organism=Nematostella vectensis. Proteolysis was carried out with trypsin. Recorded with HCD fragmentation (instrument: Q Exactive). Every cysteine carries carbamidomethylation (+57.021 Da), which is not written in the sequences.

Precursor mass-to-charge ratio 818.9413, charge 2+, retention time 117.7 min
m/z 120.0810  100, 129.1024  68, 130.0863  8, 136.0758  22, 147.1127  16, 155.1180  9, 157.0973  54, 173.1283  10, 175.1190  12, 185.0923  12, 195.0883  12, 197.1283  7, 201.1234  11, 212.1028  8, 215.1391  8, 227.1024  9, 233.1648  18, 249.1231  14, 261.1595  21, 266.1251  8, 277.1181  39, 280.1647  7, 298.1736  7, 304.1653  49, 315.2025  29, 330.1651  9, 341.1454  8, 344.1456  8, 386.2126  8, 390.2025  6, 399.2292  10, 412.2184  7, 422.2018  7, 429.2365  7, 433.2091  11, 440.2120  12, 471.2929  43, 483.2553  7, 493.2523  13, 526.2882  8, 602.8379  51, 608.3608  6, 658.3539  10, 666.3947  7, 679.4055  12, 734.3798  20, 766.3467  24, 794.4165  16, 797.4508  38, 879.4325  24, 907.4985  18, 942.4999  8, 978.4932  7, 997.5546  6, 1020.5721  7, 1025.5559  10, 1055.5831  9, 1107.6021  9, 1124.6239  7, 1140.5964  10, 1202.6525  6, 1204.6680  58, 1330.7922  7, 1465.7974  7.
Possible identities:
#1 (+43.01)-IFEPSLLDAHPNLK (prob. 0.85)
#2 another sequence or form (prob. 0.15)
Mods: carbamylation on the N-terminus; Elemental formula: C75H117N19O22; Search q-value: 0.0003; Source protein: glutathione transferase (NEMVEDRAFT_v1g184426, A7S183); Protein positions: 168-181
Fragment ions: 120.0810 F immonium, 129.1024 a1+, 130.0863 y1-NH3+, 147.1127 y1+, 157.0973 b1+, 173.1283 int. SL-CO, 185.0923 int. PS, 201.1234 int. SL, 212.1028 int. PN, 227.1024 int. EP, 249.1231 int. FE-CO, 277.1181 int. FE, 280.1647 int. PSL-H2O, 298.1736 int. PSL, 304.1653 b2+, 429.2365 int. SLLD, 433.2091 b3+, 471.2929 y4+, 526.2882 int. PSLLD, 602.8379 y11++, 658.3539 y12-H2O++, 794.4165 y7+, 907.4985 y8+, 1204.6680 y11+